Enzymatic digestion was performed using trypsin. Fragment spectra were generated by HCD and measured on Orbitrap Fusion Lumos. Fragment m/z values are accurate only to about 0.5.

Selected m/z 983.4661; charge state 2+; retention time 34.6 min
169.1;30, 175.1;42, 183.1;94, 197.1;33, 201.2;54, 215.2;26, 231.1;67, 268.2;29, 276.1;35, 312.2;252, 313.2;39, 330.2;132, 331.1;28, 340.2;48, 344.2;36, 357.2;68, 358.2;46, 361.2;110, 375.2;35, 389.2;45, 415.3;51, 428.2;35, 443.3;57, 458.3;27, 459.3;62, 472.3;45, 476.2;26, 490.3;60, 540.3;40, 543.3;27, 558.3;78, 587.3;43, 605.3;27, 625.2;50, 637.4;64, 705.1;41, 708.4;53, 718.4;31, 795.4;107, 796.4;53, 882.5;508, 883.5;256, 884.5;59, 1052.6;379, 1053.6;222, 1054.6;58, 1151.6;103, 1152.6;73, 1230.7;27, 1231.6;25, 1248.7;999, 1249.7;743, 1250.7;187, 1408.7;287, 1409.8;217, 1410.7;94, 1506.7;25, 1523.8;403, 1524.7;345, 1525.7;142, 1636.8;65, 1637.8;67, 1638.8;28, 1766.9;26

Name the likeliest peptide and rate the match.
VTEIDC(cam)PVAVSSAFEGER 99%

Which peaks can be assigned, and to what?
y(1) 175.1
b(2)-H2O 183.1
b(2) 201.2
b(3)-H2O 312.2
b(3) 330.2
y(3)-NH3 344.2
y(3) 361.2
a(4) 415.3
b(4) 443.3
y(4)-H2O 472.3
y(4) 490.3
b(5)-H2O 540.3
b(5) 558.3
y(5) 637.4
y(13)^2+ 705.1
y(6) 708.4
b(6) 718.4
y(7) 795.4
y(7) iso1 796.4
y(8) 882.5
y(10) 1052.6
y(10) iso1 1053.6
y(11) 1151.6
y(11) iso1 1152.6
y(12) 1248.7
y(12) iso1 1249.7
y(13) 1408.7
y(13) iso1 1409.8
y(14)-NH3 1506.7
y(14) 1523.8
y(14) iso1 1524.7
y(15) 1636.8
y(15) iso1 1637.8

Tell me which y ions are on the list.
y1, y3, y4, y5, y6, y7, y8, y10, y11, y12, y13, y14 and y15.

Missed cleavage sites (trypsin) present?
No missed cleavages.

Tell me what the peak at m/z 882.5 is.
m/z 882.5 represents y(8), namely the last 8 residues (SSAFEGER), charge 1+.